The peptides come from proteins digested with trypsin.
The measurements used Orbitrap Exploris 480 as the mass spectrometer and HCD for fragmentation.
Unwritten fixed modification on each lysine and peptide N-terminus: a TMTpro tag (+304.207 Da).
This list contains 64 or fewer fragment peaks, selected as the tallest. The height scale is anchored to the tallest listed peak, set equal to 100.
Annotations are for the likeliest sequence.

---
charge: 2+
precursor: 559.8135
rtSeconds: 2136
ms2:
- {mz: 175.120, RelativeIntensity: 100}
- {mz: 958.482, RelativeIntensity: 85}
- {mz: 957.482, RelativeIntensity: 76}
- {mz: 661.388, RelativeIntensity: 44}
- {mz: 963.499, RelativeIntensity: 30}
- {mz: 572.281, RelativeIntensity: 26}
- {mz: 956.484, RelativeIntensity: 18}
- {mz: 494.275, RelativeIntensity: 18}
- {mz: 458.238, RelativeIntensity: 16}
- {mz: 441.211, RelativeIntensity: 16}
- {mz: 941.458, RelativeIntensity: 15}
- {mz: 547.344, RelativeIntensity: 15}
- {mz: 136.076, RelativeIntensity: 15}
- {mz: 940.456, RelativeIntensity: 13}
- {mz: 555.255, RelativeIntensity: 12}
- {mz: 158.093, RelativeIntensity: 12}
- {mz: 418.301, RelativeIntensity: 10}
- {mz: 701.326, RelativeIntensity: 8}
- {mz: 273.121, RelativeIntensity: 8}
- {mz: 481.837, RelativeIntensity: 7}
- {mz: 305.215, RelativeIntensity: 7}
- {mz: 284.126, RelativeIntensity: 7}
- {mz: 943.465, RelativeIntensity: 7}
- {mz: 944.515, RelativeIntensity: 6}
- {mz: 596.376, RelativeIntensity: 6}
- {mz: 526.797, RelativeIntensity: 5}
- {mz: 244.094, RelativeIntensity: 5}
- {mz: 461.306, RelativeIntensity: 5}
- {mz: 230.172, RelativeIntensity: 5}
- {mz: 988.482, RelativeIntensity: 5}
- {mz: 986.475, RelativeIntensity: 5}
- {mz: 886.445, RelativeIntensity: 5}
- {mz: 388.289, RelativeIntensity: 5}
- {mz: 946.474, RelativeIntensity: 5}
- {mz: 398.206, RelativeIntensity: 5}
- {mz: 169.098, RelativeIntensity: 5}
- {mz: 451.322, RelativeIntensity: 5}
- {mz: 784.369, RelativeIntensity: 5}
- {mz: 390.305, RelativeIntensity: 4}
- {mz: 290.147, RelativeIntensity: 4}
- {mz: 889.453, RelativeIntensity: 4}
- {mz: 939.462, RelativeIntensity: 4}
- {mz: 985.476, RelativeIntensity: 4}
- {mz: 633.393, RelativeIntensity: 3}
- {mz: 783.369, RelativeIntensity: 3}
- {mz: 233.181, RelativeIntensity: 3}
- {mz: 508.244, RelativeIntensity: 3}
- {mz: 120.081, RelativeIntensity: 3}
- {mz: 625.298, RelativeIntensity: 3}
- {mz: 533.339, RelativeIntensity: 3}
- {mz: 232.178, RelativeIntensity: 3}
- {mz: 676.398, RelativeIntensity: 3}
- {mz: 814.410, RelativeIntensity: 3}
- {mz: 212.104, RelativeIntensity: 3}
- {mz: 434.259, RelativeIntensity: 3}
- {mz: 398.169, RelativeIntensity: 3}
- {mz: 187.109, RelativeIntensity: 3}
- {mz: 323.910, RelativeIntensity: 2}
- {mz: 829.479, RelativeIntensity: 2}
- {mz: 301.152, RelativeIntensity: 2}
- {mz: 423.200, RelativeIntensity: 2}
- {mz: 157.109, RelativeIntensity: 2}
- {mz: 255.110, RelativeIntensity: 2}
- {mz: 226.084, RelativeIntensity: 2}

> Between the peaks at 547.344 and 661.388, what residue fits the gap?
The peaks are 114.044 apart, matching asparagine (N) with residue mass 114.043.

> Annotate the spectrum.
y1-H2O+ (157.109) | y1-NH3+ (158.093) | y1+ (175.120) | y2-NH3+ (273.121) | PAD internal (284.126) | y2+ (290.147) | cleaved tag (305.215) | a1+ (390.305) | NPAD internal (398.169) | b1+ (418.301) | y4-NH3+ (441.211) | y4+ (458.238) | b2+ (547.344) | y5-NH3+ (555.255) | y5+ (572.281) | a3+ (633.393) | b3+ (661.388) | y6+ (701.326) | b5+ (829.479)

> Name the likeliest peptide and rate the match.
LENPADR
Confidence: 99%

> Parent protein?
SLIT-ROBO Rho GTPase-activating protein 3 (Srgap3, Q812A2), residues 606 to 612.

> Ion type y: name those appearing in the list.
y1, y2, y4, y5 and y6.

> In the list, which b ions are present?
b1, b2, b3 and b5.